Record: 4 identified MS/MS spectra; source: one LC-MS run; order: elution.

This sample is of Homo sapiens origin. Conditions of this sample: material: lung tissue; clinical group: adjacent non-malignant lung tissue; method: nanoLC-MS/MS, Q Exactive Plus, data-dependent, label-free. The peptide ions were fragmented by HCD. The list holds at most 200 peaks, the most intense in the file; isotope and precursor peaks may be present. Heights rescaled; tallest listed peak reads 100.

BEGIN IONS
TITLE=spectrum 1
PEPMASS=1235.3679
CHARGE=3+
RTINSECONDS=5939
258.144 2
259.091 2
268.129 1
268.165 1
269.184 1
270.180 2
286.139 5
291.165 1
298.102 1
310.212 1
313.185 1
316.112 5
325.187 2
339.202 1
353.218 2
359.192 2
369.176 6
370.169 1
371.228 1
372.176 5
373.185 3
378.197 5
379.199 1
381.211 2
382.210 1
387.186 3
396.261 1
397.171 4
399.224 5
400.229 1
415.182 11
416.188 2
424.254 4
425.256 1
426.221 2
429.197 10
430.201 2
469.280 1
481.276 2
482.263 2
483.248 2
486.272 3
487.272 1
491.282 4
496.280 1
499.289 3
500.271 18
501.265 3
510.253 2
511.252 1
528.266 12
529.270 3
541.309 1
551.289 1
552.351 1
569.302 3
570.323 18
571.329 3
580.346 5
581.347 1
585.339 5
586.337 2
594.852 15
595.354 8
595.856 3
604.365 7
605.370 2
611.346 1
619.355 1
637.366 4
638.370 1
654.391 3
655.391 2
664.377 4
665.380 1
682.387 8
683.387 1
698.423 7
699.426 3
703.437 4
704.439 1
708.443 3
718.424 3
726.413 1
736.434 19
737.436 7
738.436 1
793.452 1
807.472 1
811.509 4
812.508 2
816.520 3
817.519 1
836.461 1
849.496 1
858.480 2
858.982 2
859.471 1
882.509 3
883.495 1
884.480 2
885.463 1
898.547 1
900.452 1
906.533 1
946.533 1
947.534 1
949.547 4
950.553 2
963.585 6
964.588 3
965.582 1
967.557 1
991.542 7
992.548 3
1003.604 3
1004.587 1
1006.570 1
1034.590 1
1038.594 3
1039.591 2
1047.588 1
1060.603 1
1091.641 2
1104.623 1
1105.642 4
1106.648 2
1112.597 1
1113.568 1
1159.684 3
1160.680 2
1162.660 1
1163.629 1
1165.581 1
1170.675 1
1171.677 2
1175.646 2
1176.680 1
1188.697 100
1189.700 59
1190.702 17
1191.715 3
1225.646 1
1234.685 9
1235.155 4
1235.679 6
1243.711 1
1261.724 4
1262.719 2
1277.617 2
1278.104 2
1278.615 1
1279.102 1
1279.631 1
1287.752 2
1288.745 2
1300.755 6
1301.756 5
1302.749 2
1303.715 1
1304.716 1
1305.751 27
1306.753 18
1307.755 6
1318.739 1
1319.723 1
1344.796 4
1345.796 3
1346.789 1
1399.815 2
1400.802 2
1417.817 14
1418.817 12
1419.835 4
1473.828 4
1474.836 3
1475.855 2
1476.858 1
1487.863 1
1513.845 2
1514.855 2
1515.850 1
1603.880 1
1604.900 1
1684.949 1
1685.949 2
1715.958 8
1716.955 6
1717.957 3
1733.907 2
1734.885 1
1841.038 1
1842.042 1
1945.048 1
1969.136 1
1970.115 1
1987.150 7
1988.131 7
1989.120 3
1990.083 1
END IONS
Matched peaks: [(291.165, "y3+ +SGK"), (378.197, "y4+ +S"), (491.282, "y5+ +I"), (604.365, "y6+ +L"), (703.437, "y7+ +V"), (816.520, "y8+ +L"), (963.585, "y9+ +F"), (1091.641, "y10+ +Q"), (1188.697, "y11+ +P"), (594.852, "y11++"), (1287.752, "y12+ +V"), (1344.796, "y13+ +G"), (1473.828, "y14+ +E"), (1715.958, "y16+ +IE"), (858.480, "y16++"), (1170.675, "y11-H2O+"), (1171.677, "y11-NH3+"), (664.377, "y13-NH3++"), (1104.623, "y21-H2O++"), (1303.715, "b11-H2O+"), (1970.115, "b17-H2O+"), (258.144, "internal LGS"), (268.129, "internal EGV-H2O"), (268.165, "internal PLG"), (286.139, "internal EGV"), (298.102, "internal EEG-H2O"), (316.112, "internal EEG"), (325.187, "internal VPQ"), (372.176, "internal IEE"), (373.185, "internal PQF"), (382.210, "internal GVPQ"), (415.182, "internal EEGV"), (429.197, "internal IEEG"), (486.272, "internal PQFL"), (585.339, "internal PQFLV"), (698.423, "internal PQFLVL"), (379.199, "y4+ 13C"), (416.188, "internal EEGV 13C"), (430.201, "internal IEEG 13C"), (487.272, "internal PQFL 13C"), (586.337, "internal PQFLV 13C"), (595.354, "y11++ 13C"), (595.856, "y11++ 13C2"), (605.370, "y6+ 13C"), (699.426, "internal PQFLVL 13C"), (704.439, "y7+ 13C"), (817.519, "y8+ 13C"), (858.982, "y16++ 13C"), (964.588, "y9+ 13C"), (1189.700, "y11+ 13C"), (1190.702, "y11+ 13C2"), (1191.715, "y11+ 13C3"), (1288.745, "y12+ 13C"), (1304.716, "b11-H2O+ 13C"), (1345.796, "y13+ 13C"), (1346.789, "y13+ 13C2"), (1474.836, "y14+ 13C"), (1716.955, "y16+ 13C"), (1717.957, "y16+ 13C2")]
Putative IDs: {"ALEYVSRNIFKRPLGSRIEEGVPQFLVLISSGK via the M+1 peak": "fairly confident, 90%"}

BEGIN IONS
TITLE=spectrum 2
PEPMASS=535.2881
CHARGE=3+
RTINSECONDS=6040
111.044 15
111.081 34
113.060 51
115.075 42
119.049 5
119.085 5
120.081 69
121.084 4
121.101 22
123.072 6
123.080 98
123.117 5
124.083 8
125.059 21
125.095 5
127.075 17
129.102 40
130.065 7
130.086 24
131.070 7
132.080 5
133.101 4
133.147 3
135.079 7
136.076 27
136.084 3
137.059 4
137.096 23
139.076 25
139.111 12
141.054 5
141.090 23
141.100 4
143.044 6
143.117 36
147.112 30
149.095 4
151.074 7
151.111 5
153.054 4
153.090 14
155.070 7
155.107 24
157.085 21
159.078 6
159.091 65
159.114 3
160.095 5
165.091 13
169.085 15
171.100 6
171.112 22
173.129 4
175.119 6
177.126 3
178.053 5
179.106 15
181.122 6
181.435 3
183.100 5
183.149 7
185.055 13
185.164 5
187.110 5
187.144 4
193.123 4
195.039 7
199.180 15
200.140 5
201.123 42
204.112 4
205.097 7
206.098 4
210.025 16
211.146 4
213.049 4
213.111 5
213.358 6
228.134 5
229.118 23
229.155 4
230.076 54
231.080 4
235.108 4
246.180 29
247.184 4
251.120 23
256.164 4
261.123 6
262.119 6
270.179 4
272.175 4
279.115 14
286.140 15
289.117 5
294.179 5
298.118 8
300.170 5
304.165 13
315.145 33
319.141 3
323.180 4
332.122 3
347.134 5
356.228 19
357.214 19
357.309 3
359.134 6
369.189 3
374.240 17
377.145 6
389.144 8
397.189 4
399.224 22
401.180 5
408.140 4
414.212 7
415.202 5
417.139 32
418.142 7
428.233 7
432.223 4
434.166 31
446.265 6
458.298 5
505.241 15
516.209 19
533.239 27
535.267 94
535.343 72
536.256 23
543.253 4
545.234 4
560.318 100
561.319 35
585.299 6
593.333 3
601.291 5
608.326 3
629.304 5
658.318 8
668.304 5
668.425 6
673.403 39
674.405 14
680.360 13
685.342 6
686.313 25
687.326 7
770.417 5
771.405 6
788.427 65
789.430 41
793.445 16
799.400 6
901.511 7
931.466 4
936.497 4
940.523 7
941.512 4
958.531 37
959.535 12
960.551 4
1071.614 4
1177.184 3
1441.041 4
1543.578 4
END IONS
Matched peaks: [(147.112, "y1+ +K"), (246.180, "y2+ +V"), (374.240, "y3+ +Q"), (560.318, "y4+ +W"), (673.403, "y5+ +L"), (788.427, "y6+ +D"), (901.511, "y7+ +L"), (958.531, "y8+ +G"), (1071.614, "y9+ +L"), (230.076, "b2+ +DN"), (377.145, "b3+ +F"), (434.166, "b4+ +G"), (533.239, "b5+ +V"), (129.102, "y1-H2O+"), (130.086, "y1-NH3+"), (229.155, "y2-NH3+"), (356.228, "y3-H2O+"), (357.214, "y3-NH3+"), (770.417, "y6-H2O+"), (771.405, "y6-NH3+"), (940.523, "y8-H2O+"), (941.512, "y8-NH3+"), (213.049, "b2-NH3+"), (359.134, "b3-H2O+"), (417.139, "b4-NH3+"), (516.209, "b5-NH3+"), (686.313, "b7-NH3+"), (799.400, "b8-NH3+"), (505.241, "a5+"), (270.179, "internal GVL"), (286.140, "internal GLD"), (304.165, "internal FGV"), (319.141, "internal NFG"), (399.224, "internal LGLD"), (414.212, "internal WQV"), (543.253, "internal DLWQ"), (120.081, "F immonium"), (159.091, "W immonium"), (121.084, "F immonium 13C"), (160.095, "W immonium 13C"), (231.080, "b2+ 13C"), (247.184, "y2+ 13C"), (418.142, "b4-NH3+ 13C"), (561.319, "y4+ 13C"), (674.405, "y5+ 13C"), (789.430, "y6+ 13C"), (959.535, "y8+ 13C")]
Putative IDs: {"DNFGVLGLDLWQVK": "confident, 99%"}

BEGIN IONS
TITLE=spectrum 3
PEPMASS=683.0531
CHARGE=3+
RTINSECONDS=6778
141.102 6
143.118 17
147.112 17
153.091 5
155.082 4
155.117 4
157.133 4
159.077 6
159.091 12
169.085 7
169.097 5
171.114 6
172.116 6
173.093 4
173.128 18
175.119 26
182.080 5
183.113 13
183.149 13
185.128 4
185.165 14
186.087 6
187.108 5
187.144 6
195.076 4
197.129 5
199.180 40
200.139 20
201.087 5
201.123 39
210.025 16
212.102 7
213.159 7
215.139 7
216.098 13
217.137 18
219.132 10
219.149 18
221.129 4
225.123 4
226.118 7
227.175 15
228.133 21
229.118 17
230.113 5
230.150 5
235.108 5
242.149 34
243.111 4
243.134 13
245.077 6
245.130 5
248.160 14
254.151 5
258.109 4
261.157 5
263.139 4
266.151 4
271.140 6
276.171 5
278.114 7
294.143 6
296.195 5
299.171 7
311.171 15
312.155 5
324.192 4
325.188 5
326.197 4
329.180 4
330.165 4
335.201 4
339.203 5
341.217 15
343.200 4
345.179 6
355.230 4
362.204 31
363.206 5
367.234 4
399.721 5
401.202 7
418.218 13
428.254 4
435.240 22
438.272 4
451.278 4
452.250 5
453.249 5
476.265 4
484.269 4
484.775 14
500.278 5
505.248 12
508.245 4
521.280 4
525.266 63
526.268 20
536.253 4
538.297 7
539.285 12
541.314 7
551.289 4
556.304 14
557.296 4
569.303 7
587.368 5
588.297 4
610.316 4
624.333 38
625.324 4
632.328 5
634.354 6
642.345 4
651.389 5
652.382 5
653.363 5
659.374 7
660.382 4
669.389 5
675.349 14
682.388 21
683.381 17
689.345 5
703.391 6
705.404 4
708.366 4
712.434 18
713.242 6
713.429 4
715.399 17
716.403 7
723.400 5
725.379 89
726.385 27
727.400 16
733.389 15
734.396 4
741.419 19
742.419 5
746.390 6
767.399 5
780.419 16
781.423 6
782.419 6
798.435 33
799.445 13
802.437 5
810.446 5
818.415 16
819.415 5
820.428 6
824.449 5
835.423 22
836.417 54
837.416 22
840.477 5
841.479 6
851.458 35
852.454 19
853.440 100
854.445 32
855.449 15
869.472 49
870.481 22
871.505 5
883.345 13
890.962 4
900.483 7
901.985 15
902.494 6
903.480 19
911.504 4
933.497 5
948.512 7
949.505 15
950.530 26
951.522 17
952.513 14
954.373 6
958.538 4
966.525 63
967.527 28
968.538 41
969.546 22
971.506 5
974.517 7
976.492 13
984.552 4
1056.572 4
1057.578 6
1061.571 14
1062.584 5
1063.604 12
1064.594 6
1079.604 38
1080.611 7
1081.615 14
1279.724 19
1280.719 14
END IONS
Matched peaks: [(147.112, "y1+ +K"), (248.160, "y2+ +T"), (362.204, "y3+ +N"), (525.266, "y4+ +Y"), (263.139, "y4++"), (624.333, "y5+ +V"), (725.379, "y6+ +T"), (853.440, "y7+ +Q"), (966.525, "y8+ +I"), (1079.604, "y9+ +L"), (228.133, "b2+ +QV"), (341.217, "b3+ +L"), (556.304, "b5+ +QS"), (669.389, "b6+ +L"), (798.435, "b7+ +E"), (869.472, "b8+ +A"), (968.538, "b9+ +V"), (1081.615, "b10+ +L"), (230.150, "y2-H2O+"), (345.179, "y3-NH3+"), (173.093, "y3-NH3++"), (508.245, "y4-NH3+"), (835.423, "y7-H2O+"), (836.417, "y7-NH3+"), (418.218, "y7-H2O++"), (948.512, "y8-H2O+"), (949.505, "y8-NH3+"), (901.985, "y16-NH3++"), (324.192, "b3-NH3+"), (452.250, "b4-NH3+"), (538.297, "b5-H2O+"), (539.285, "b5-NH3+"), (780.419, "b7-H2O+"), (851.458, "b8-H2O+"), (950.530, "b9-H2O+"), (1063.604, "b10-H2O+"), (200.139, "a2+"), (841.479, "a8+"), (143.118, "internal AV-CO"), (171.114, "internal AV"), (173.128, "internal SL-CO"), (183.113, "internal SL-H2O"), (185.165, "internal VL-CO"), (199.180, "internal LI-CO"), (201.087, "internal EA"), (201.123, "internal SL"), (212.102, "internal QT-H2O"), (213.159, "internal VL"), (215.139, "internal LE-CO"), (216.098, "internal QS"), (225.123, "internal LE-H2O"), (227.175, "internal LI"), (230.113, "internal QT"), (242.149, "internal LQ"), (243.134, "internal LE"), (278.114, "internal YN"), (311.171, "internal LQS-H2O"), (312.155, "internal SLE-H2O"), (329.180, "internal LQS"), (330.165, "internal SLE"), (355.230, "internal LIQ"), (401.202, "internal SLEA"), (363.206, "y3+ 13C"), (526.268, "y4+ 13C"), (726.385, "y6+ 13C"), (781.423, "b7-H2O+ 13C"), (799.445, "b7+ 13C"), (837.416, "y7-NH3+ 13C"), (852.454, "b8-H2O+ 13C"), (854.445, "y7+ 13C"), (855.449, "y7+ 13C2"), (870.481, "b8+ 13C"), (902.494, "y16-NH3++ 13C"), (967.527, "y8+ 13C"), (969.546, "b9+ 13C"), (1080.611, "y9+ 13C")]
Putative IDs: {"QVLQSLEAVLIQTVYNTK": "confident, 99%"}

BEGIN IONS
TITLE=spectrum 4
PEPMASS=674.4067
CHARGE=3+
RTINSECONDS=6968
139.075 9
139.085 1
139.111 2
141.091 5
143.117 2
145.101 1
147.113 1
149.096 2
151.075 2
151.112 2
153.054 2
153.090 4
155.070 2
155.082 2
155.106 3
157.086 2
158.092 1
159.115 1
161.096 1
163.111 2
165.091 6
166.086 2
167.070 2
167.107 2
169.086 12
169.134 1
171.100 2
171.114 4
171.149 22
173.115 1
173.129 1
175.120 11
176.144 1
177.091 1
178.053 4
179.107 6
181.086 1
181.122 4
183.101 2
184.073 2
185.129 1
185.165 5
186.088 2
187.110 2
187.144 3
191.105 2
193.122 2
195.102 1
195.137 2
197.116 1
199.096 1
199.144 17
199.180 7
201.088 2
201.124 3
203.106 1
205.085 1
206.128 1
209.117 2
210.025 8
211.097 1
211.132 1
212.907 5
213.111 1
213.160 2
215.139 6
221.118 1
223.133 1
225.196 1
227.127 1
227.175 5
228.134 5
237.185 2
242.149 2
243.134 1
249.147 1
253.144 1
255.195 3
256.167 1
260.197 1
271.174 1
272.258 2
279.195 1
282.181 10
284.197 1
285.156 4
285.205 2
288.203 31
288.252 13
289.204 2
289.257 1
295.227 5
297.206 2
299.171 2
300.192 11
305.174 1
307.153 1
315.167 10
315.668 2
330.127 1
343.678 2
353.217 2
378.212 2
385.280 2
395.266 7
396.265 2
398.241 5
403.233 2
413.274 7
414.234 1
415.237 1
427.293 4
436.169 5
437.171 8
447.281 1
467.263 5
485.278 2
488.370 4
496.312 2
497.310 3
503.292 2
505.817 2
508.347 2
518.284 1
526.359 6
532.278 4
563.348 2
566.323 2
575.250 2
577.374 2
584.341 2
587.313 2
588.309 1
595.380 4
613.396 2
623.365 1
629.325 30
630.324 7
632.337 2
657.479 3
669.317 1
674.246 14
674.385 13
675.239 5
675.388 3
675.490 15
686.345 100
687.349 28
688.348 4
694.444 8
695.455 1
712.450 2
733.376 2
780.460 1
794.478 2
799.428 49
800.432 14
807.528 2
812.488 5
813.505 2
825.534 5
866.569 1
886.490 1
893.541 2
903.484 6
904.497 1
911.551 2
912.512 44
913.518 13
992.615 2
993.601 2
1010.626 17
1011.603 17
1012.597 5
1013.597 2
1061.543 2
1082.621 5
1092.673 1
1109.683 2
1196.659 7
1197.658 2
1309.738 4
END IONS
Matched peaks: [(175.120, "y1+ +R"), (288.203, "y2+ +L"), (403.233, "y3+ +D"), (532.278, "y4+ +E"), (629.325, "y5+ +P"), (315.167, "y5++"), (686.345, "y6+ +G"), (343.678, "y6++"), (799.428, "y7+ +L"), (912.512, "y8+ +I"), (1082.621, "y10+ +AV"), (1196.659, "y11+ +N"), (1309.738, "y12+ +I"), (199.144, "b2+ +VV"), (300.192, "b3+ +T"), (413.274, "b4+ +L"), (526.359, "b5+ +L"), (613.396, "b6+ +S"), (712.450, "b7+ +V"), (825.534, "b8+ +I"), (1010.626, "b10+ +NA"), (1109.683, "b11+ +V"), (158.092, "y1-NH3+"), (271.174, "y2-NH3+"), (669.317, "y6-NH3+"), (282.181, "b3-H2O+"), (395.266, "b4-H2O+"), (508.347, "b5-H2O+"), (595.380, "b6-H2O+"), (694.444, "b7-H2O+"), (807.528, "b8-H2O+"), (992.615, "b10-H2O+"), (993.601, "b10-NH3+"), (1092.673, "b11-NH3+"), (171.149, "a2+"), (385.280, "a4+"), (143.117, "internal AV-CO"), (155.082, "internal GP"), (159.115, "internal SV-CO"), (171.114, "internal AV"), (173.129, "internal VT-CO"), (185.165, "internal VI-CO"), (186.088, "internal NA"), (187.110, "internal SV"), (187.144, "internal TL-CO"), (199.180, "internal LL-CO"), (201.124, "internal VT"), (213.160, "internal VI"), (215.139, "internal TL"), (227.175, "internal LL"), (228.134, "internal IN"), (284.197, "internal AVI"), (285.156, "internal NAV"), (299.171, "internal INA"), (398.241, "internal VINA"), (414.234, "internal SVIN"), (427.293, "internal VTLL"), (289.204, "y2+ 13C"), (315.668, "y5++ 13C"), (630.324, "y5+ 13C"), (687.349, "y6+ 13C"), (688.348, "y6+ 13C2"), (800.432, "y7+ 13C"), (913.518, "y8+ 13C"), (1197.658, "y11+ 13C")]
Putative IDs: {"VVTLLSVINAVILGPEDLR": "confident, 99%"}